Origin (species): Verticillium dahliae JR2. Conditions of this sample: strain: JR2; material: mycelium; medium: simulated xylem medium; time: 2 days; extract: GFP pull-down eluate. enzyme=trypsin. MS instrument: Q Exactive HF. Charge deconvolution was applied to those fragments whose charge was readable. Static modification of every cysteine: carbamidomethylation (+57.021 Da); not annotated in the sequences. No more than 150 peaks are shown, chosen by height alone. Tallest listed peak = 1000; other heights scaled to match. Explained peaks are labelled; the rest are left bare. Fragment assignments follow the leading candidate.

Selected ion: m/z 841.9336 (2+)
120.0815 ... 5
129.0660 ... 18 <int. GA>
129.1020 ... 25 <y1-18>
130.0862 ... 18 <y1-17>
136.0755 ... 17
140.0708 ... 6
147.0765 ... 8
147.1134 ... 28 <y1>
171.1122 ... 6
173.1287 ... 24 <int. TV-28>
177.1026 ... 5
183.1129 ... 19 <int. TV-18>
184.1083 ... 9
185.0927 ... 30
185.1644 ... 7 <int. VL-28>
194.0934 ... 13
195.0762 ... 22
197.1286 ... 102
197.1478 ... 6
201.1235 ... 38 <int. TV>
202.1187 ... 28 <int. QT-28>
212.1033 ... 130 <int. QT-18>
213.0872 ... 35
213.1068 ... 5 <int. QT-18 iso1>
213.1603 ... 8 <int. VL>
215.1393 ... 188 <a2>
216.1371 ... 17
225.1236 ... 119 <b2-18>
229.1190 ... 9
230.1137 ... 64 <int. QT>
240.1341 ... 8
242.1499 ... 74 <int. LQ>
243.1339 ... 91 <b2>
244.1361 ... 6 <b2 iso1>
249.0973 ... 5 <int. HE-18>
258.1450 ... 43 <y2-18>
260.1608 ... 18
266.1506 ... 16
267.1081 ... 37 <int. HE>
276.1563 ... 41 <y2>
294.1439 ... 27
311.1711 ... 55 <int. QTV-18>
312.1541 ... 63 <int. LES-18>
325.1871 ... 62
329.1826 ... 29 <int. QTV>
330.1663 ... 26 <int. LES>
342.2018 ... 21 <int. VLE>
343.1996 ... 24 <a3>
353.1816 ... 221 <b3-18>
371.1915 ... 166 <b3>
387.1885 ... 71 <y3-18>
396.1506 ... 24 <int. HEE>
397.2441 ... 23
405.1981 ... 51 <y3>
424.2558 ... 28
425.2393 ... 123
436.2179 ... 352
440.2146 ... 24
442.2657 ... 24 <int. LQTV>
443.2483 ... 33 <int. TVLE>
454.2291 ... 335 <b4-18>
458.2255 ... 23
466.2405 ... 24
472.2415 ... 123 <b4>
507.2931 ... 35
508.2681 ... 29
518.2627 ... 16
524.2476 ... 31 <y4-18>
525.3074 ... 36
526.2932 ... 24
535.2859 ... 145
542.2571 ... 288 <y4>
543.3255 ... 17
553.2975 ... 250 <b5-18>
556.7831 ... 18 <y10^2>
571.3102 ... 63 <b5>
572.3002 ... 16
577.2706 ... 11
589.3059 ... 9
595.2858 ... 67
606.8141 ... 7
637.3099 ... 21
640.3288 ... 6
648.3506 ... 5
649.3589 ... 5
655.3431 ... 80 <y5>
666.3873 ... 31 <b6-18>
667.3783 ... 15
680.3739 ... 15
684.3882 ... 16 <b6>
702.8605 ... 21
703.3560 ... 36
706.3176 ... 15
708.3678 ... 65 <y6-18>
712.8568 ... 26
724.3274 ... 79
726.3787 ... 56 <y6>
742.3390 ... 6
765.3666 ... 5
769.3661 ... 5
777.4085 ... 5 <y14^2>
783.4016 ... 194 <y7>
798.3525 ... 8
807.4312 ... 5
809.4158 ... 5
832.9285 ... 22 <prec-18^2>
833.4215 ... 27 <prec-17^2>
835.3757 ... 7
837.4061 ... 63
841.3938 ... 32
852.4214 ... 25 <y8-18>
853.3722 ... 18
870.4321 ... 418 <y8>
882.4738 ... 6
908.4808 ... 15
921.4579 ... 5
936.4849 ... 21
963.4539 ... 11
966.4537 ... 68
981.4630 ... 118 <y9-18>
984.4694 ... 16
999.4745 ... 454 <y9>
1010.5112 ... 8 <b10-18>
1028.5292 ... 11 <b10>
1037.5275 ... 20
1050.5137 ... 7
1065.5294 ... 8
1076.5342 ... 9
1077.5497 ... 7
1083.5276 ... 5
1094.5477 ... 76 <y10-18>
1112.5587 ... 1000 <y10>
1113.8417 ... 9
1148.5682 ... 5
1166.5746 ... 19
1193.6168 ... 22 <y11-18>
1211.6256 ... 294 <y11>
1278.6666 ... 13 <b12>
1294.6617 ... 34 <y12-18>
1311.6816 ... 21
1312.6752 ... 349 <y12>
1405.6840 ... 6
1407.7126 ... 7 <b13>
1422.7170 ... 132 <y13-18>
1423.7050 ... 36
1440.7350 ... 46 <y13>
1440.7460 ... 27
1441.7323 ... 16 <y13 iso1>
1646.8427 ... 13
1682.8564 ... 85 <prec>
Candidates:
1. ELQTVLESGALHEEK: high
Formula: C72H119N19O27 | Error: +0.2 ppm | Bonds covered: 14 of 14 | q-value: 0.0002 | Observed mass: 1681.853 Da